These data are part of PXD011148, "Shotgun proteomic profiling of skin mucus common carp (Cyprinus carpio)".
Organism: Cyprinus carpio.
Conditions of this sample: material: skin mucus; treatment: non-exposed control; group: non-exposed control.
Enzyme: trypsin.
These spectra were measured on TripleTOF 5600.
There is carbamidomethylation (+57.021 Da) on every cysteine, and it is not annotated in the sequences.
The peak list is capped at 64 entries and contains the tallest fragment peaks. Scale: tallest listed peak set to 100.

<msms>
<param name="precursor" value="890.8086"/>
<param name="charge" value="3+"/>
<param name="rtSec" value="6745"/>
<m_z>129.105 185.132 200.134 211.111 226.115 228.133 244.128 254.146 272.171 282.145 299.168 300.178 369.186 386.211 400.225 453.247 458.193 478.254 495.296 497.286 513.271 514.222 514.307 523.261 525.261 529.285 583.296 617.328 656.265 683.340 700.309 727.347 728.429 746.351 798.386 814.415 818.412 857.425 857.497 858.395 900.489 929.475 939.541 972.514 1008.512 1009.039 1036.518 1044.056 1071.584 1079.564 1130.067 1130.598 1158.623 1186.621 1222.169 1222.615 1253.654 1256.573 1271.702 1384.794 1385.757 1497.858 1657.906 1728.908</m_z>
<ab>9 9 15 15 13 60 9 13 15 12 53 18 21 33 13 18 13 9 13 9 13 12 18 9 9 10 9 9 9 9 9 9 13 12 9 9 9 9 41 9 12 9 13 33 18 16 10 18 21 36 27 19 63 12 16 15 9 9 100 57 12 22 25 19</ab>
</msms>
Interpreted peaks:
mz,ion
211.11,b2-NH3
228.13,b2
244.13,int. TAA
272.17,y2
282.15,b3-NH3
299.17,b3
369.19,y3-NH3
386.21,y3
478.25,y8-NH3++
495.30,b5-H2O
497.29,y4-NH3
514.31,y4
728.43,y6
857.50,y7
900.49,y16++
972.51,y8
1008.51,y18++
1044.06,y19++
1071.58,y9
1079.56,y20++
1130.07,y21++
1158.62,y10
1186.62,y22++
1222.17,y23++
1271.70,y11
1384.79,y12
1497.86,y13
1657.91,y14
1728.91,y15
Leading candidate: INALTAASEAACLILSVDETIKNPR
ID confidence: 0.99
PTMs: only the fixed ones
Calculated monoisotopic mass: 2669.4058 Da
Explained intensity: 67%
Precursor neutral mass: 2669.404 Da
Stretches of unproven order: I1-N2, S8-E9, T20-I21, P24-R25